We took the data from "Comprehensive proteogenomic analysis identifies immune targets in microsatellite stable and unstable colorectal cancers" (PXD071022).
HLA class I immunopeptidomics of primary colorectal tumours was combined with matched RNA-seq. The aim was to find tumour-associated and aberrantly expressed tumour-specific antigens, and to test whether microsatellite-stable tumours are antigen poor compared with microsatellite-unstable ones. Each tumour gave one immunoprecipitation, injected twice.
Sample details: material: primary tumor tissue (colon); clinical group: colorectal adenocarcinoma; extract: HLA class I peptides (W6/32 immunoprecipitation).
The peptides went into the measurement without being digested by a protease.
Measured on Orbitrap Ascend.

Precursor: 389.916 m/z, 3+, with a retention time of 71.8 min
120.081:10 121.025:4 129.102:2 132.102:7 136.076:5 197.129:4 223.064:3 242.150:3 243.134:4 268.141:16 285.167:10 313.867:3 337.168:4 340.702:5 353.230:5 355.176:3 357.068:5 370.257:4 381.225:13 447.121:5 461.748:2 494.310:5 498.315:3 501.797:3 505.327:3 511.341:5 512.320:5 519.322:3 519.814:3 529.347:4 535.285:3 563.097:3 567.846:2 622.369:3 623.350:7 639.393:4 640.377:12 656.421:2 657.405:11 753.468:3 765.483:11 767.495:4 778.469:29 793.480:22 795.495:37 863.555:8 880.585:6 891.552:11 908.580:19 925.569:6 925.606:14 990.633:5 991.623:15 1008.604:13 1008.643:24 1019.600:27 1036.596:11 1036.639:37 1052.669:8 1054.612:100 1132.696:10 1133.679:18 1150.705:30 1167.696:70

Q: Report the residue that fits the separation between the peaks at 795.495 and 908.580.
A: Measured gap 113.085 versus residue mass 113.084: a match to leucine or isoleucine (L/I).

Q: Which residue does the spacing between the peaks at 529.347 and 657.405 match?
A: The two peaks differ by 128.058; this matches glutamine (Q), residue mass 128.059.

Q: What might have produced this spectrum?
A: QRILQRLQL
ID confidence: 99%

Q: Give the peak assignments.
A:
132.102: y1
242.150: y2-H2O
243.134: y2-NH3
268.141: b2-NH3
285.167: b2
370.257: a3
381.225: b3-NH3
494.310: b4-NH3
511.341: b4
512.320: y4-NH3
529.347: y4
622.369: b5-NH3
639.393: b5
640.377: y5-NH3
657.405: y5
753.468: y6-NH3
778.469: b6-NH3
795.495: b6
880.585: a7
891.552: b7-NH3
908.580: b7
1008.643: a8
1036.639: b8

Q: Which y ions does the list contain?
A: y1, y4 and y5.

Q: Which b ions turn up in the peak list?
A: b2, b4, b5, b6, b7 and b8.